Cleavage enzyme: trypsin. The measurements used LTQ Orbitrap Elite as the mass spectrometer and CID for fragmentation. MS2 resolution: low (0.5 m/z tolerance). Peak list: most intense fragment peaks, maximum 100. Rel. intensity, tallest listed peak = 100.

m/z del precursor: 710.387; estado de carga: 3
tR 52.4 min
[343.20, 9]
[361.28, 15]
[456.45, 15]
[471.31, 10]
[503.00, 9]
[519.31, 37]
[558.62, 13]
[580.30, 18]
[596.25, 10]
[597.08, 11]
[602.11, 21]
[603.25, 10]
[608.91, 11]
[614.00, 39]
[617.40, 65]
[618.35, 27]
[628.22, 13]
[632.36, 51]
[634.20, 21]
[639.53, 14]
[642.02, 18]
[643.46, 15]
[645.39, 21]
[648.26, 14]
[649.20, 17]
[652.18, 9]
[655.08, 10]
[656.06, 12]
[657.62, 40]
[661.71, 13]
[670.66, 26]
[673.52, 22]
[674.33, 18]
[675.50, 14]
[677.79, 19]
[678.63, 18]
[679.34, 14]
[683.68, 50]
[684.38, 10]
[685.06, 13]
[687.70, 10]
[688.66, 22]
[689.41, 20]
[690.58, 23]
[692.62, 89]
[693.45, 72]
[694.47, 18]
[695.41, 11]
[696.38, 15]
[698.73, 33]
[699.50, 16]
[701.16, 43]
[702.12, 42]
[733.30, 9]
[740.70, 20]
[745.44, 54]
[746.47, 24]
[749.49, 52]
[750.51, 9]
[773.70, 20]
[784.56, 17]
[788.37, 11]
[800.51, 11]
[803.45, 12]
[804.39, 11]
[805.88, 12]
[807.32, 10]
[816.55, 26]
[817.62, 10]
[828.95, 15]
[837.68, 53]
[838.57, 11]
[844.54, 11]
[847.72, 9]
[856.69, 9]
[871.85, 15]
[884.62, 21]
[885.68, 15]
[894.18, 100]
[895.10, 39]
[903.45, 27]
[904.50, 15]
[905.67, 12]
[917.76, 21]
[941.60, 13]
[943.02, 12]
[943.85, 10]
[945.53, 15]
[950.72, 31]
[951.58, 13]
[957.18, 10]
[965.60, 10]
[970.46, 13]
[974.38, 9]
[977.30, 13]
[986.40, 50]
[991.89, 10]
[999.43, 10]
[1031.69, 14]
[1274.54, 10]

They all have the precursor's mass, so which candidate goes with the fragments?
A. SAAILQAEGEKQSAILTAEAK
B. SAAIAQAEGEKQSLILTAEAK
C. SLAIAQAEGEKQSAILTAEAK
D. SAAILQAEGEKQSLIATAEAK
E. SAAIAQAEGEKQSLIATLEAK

A; SAAILQAEGEKQSAILTAEAK. Series b and y, matched ions: 25 for A, 14 for B, 21 for C, 21 for D and 12 for E.

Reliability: 99%
Explained peaks:
y(17)(2+) 894.18
b(14)(2+) 692.62
y(7) 745.44
y(16)(2+) 837.68
b(15)(2+) 749.49
y(6) 632.36
y(19)(2+) 986.40
b(13)(2+) 657.62
b(12)(2+) 614.00
y(5) 519.31
y(18)(2+) 950.72
y(9) 903.45
y(8) 816.55
y(7) 13C 746.47
y(13)(2+) 673.52
y(15)(2+) 773.70
y(11)(2+) 580.30
y(9) 13C 904.50
b(10) 970.46
b(16)(2+) 805.88
y(8) 13C 817.62
b(17)(2+) 856.69
b(4) 343.20